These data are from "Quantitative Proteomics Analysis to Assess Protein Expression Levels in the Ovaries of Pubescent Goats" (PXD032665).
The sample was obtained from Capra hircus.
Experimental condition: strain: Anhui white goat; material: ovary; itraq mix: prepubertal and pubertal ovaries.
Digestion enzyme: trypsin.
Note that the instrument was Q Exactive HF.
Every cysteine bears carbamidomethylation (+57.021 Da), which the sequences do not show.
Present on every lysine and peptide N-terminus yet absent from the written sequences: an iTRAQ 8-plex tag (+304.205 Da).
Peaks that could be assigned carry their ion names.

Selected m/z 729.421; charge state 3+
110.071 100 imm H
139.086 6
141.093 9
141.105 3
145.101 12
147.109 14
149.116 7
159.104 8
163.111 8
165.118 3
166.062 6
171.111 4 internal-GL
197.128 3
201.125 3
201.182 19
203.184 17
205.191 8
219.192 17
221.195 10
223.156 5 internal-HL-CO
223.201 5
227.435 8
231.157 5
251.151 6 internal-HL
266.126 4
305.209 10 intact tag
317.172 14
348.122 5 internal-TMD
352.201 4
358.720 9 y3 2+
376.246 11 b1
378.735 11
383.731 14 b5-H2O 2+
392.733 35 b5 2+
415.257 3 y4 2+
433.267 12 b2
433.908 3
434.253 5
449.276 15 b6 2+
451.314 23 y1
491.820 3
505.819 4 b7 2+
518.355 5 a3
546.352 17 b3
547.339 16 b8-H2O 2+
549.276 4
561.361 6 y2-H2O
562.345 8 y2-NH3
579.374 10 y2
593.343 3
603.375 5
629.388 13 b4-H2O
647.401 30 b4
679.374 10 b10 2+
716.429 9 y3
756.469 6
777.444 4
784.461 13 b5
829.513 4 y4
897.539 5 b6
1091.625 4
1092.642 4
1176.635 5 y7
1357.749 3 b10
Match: AGLTHLITMDLHQK [0.65]; alternatively AGLTHIITMDLHQK [0.35]
Measured neutral mass: 2185.241 Da